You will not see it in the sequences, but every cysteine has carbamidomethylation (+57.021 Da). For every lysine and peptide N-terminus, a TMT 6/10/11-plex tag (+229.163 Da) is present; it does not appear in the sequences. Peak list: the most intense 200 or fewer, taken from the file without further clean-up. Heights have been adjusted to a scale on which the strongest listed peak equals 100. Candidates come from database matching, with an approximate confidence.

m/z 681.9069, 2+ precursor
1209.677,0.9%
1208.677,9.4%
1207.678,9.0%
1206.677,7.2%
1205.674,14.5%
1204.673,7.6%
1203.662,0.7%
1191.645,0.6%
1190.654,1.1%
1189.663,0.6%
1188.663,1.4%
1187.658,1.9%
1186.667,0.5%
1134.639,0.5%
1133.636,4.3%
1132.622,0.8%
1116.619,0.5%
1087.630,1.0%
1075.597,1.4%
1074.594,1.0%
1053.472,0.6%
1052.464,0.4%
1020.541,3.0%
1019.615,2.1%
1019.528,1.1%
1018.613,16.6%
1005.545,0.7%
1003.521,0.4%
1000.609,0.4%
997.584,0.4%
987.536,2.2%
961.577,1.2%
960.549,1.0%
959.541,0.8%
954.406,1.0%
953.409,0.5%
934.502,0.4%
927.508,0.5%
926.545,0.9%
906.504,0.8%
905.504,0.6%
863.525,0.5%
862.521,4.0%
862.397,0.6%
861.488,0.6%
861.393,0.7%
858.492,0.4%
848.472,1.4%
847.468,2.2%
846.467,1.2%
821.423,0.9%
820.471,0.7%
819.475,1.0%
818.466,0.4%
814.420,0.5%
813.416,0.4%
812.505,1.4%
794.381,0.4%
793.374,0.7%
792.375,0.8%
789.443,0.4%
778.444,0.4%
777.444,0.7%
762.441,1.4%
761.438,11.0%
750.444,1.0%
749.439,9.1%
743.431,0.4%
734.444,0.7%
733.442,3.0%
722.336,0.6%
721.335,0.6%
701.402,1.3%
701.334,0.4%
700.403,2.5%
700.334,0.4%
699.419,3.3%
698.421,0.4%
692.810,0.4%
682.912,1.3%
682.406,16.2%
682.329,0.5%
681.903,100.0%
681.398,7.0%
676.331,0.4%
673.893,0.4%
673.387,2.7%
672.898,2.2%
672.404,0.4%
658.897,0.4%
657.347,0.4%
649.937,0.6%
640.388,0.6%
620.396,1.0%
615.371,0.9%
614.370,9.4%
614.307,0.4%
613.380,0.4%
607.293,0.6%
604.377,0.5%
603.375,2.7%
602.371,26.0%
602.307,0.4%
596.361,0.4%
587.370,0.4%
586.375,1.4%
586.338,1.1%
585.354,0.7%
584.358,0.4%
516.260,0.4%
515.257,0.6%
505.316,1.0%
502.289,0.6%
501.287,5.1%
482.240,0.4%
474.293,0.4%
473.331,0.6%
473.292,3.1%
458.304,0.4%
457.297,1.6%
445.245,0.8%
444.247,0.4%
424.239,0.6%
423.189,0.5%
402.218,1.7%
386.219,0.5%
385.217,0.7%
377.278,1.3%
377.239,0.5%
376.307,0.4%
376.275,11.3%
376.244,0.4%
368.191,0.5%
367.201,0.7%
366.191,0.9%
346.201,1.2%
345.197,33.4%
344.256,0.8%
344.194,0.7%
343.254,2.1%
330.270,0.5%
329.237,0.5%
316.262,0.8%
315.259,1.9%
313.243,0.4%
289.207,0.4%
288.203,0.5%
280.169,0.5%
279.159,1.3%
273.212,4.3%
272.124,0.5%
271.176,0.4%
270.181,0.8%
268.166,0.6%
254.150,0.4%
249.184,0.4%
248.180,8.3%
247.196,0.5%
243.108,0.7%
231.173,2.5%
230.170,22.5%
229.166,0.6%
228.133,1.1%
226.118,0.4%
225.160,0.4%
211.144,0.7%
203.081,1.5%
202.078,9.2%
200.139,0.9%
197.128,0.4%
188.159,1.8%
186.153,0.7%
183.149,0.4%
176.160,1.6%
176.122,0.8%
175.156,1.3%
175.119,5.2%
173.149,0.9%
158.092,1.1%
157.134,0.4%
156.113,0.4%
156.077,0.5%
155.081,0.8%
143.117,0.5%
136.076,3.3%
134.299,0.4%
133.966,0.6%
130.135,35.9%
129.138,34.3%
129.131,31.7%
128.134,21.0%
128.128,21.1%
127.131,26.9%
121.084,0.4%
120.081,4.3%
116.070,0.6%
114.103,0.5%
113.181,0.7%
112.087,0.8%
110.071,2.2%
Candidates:
* N(deam)GVLFPEK: very high
Modifications: deamidation on N1; Chemical formula: C58[13C]8H105N11[15N]2O17; Matched intensity: 71%; Bond coverage: 7 of 7; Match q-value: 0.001; Neutral mass: 1361.799 Da; Residues the ladder does not order: none
Ion assignments:
| m/z | ion |
|---|---|
| 120.081 | F immonium |
| 121.084 | F immonium M+1 |
| 127.131 | reporter |
| 128.128 | reporter |
| 128.134 | reporter |
| 129.131 | reporter |
| 129.138 | reporter |
| 130.135 | reporter |
| 230.170 | tag ion |
| 231.173 | tag ion M+1 |
| 270.181 | internal GVL |
| 345.197 | b1 |
| 346.201 | b1 M+1 |
| 376.275 | y1 |
| 377.278 | y1 M+1 |
| 402.218 | b2 |
| 473.292 | a3 |
| 474.293 | a3 M+1 |
| 501.287 | b3 |
| 502.289 | b3 M+1 |
| 505.316 | y2 |
| 584.358 | y3-H2O |
| 586.375 | a4 |
| 596.361 | b4-H2O |
| 602.371 | y3 |
| 603.375 | y3 M+1 |
| 604.377 | y3 M+2 |
| 614.370 | b4 |
| 615.371 | b4 M+1 |
| 672.898 | precursor-H2O++ |
| 673.387 | precursor-NH3++ |
| 673.893 | precursor-NH3++ M+1 |
| 681.903 | precursor++ |
| 682.406 | precursor++ M+1 |
| 682.912 | precursor++ M+2 |
| 733.442 | a5 |
| 734.444 | a5 M+1 |
| 743.431 | b5-H2O |
| 749.439 | y4 |
| 750.444 | y4 M+1 |
| 761.438 | b5 |
| 762.441 | b5 M+1 |
| 858.492 | b6 |
| 862.521 | y5 |
| 863.525 | y5 M+1 |
| 959.541 | a7 |
| 960.549 | a7 M+1 |
| 987.536 | b7 |
| 1000.609 | y7-H2O |
| 1018.613 | y7 |
| 1019.615 | y7 M+1 |

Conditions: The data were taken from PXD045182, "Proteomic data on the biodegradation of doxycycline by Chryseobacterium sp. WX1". The material is from Chryseobacterium sp. P567. Conditions of this sample: strain: WX1; material: cells; time: 24 h; medium: doxycycline degradation medium. Digestion enzyme: trypsin. Fragmentation was carried out by HCD, with Orbitrap Exploris 480 as the instrument.